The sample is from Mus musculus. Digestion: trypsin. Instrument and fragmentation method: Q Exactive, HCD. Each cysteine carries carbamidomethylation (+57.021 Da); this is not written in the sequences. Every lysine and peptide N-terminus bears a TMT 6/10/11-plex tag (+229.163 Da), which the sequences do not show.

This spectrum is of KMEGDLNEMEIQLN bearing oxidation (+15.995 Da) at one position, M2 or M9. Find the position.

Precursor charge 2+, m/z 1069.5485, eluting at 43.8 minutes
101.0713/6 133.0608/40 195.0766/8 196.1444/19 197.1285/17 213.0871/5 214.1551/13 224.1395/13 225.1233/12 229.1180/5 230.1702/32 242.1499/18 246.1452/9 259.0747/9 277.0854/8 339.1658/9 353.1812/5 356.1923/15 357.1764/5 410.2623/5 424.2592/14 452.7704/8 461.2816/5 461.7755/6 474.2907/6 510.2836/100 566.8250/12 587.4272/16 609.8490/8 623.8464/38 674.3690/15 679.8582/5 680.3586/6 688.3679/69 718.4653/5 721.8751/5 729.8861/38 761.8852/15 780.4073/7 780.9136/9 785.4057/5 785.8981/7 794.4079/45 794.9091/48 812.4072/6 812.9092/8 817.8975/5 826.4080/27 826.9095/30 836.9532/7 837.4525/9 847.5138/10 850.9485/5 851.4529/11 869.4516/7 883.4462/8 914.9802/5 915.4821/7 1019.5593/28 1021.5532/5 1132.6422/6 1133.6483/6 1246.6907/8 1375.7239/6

The site that agrees with b7^2+ at 623.8464, b8^2+ at 688.3679 and b5 at 1019.5593 is M9 and not M2. The modified residue is M9: KMEGDLNEM[+15.9949]EIQLN.

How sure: 99%
Fragment ions: 101.0713 is immonium Q, 133.0608 is y1, 229.1180 is y2-NH3, 230.1702 is whole tag, 246.1452 is y2, 356.1923 is y3-H2O, 357.1764 is y3-NH3, 587.4272 is b1, 623.8464 is b7^2+, 679.8582 is b8-NH3^2+, 680.3586 is b8-NH3^2+ iso1, 688.3679 is b8^2+, 718.4653 is b2, 761.8852 is b9^2+, 817.8975 is b10-NH3^2+, 826.4080 is b10^2+, 826.9095 is b10^2+ iso1, 847.5138 is b3, 1019.5593 is b5, 1132.6422 is b6, 1133.6483 is b6 iso1, 1246.6907 is b7, 1375.7239 is b8